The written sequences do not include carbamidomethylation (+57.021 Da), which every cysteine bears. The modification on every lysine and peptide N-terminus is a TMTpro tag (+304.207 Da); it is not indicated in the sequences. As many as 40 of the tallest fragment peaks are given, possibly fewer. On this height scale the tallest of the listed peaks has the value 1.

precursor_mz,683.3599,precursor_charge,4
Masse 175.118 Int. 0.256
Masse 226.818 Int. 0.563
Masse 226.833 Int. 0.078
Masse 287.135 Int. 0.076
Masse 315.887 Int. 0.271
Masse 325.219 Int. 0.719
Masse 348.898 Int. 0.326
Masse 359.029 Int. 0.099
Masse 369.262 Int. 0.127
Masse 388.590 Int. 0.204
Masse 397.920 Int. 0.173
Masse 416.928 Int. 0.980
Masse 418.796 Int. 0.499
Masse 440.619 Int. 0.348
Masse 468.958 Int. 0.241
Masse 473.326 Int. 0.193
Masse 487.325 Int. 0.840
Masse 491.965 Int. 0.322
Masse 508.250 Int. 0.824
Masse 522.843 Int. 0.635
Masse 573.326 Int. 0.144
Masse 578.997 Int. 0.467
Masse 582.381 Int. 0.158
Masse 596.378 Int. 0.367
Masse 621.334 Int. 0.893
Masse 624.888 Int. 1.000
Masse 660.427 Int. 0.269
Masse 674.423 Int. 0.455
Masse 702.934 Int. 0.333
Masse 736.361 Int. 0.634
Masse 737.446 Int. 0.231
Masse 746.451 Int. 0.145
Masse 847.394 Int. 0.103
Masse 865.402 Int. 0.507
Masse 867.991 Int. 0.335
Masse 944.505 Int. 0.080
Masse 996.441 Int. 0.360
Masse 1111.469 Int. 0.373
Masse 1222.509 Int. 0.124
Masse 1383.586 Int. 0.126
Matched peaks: 175.118 (y1), 508.250 (y4), 621.334 (y5), 736.361 (y6), 865.402 (y7), 996.441 (y8), 1111.469 (y9), 1383.586 (y12), 369.262 (b1++), 418.796 (b2++), 487.325 (b3++), 325.219 (b3+++), 522.843 (b4++), 348.898 (b4+++), 596.378 (b5++), 397.920 (b5+++), 624.888 (b6++), 416.928 (b6+++), 674.423 (b7++), 702.934 (b8++), 468.958 (b8+++), 746.451 (b9++), 867.991 (b11++), 578.997 (b11+++), 287.135 (y2-NH3), 847.394 (y7-H2O), 1222.509 (y10-NH3), 737.446 (b9-H2O++)
Candidates, best first: {"KVHAFGVGSQDMEDIGFER": "very strong, 99%"}
Chemical formula: C108[13C]14H190N28[15N]4O36S; Theoretical neutral mass: 2729.4092 Da; Bonds covered: 16 of 18; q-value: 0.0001; Source protein: Lipid-A-disaccharide synthase (lpxB, Q6MMX5); Position in protein: 30-48; Species: Bdellovibrio bacteriovorus; Measured neutral mass: 2729.410 Da

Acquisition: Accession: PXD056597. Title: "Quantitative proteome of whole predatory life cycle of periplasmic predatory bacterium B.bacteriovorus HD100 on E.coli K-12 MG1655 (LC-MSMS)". Sample: Bdellovibrio bacteriovorus HD100. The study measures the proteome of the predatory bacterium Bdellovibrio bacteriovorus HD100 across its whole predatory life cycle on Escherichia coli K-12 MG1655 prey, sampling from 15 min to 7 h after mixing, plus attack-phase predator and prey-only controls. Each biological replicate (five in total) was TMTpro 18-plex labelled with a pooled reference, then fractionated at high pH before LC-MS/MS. The sample: strain: HD100 and K-12 MG1655; material: cell pellet; genotype: wild type; medium: Ca/HEPES buffer. Protease: trypsin. Note that the instrument was Orbitrap Fusion Lumos.